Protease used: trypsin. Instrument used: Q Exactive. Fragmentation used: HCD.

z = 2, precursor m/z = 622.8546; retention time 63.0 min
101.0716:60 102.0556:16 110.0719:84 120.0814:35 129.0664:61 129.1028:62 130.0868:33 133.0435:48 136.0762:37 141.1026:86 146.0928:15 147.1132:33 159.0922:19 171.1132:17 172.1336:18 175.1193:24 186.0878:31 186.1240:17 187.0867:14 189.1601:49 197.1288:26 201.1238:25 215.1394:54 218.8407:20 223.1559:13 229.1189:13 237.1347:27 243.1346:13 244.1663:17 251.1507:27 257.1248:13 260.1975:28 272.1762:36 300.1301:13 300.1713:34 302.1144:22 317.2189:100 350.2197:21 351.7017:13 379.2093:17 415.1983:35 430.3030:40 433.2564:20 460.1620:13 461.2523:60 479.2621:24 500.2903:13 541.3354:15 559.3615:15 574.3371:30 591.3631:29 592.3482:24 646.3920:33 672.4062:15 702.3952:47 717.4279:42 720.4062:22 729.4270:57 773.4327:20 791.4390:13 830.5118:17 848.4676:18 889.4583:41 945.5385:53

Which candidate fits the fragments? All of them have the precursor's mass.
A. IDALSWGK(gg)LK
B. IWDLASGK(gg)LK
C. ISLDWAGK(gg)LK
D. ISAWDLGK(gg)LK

IWDLASGK(gg)LK (B).

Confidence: confident
Labelled peaks: 129.10 [y1-H2O], 130.09 [y1-NH3], 147.11 [y1], 159.09 [imm W], 260.20 [y2], 272.18 [a2], 300.17 [b2], 415.20 [b3], 559.36 [y4], 646.39 [y5], 717.43 [y6], 830.51 [y7], 945.54 [y8]